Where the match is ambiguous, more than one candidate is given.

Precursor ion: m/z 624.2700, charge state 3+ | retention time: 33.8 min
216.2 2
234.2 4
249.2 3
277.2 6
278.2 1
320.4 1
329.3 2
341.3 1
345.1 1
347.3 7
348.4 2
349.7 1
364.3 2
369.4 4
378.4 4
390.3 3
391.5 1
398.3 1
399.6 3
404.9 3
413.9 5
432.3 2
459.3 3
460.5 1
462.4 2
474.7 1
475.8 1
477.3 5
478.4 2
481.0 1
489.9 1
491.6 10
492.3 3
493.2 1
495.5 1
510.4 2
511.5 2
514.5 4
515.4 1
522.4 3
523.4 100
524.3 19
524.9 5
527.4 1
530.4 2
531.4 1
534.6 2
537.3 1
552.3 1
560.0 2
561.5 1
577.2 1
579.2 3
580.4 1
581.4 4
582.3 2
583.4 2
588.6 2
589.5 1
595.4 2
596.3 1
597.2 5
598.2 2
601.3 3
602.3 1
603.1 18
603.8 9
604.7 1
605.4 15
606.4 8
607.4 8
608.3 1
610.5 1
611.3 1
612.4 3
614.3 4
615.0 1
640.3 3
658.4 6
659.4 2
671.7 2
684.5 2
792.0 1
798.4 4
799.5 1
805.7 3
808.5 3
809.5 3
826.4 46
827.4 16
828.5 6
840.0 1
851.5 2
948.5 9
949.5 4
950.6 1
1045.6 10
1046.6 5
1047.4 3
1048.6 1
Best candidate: ERDEAGPAPPC[+71.0371]M[+15.9949]MHSR - 40% or ERDEAGPAPPC[+71.0371]MM[+15.9949]HSR - 30% or anything else - 30%
Same sequence; the site is what is uncertain.
Marked peaks (top candidate): 523.4 = y8 2+ | 826.4 = b8 | 827.4 = b8 isotope | 1045.6 = y8 | 948.5 = y7 | 658.4 = b6 | 1046.6 = y8 isotope | 413.9 = b8 2+ | 949.5 = y7 isotope | 601.3 = b5 | 851.5 = y6 | 659.4 = b6 isotope | 602.3 = b5 isotope

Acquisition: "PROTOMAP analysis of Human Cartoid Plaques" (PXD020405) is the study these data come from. The sample was sourced from Homo sapiens. Conditions of this sample: material: carotid atherosclerotic plaque tissue; clinical group: carotid atherosclerosis; method: SDS-PAGE in-gel tryptic digest, label-free LC-MS/MS; fraction: gel band 11. Protease used: trypsin. Acquired with CID fragmentation. Fragments were measured at unit resolution, so match them within 0.5 m/z.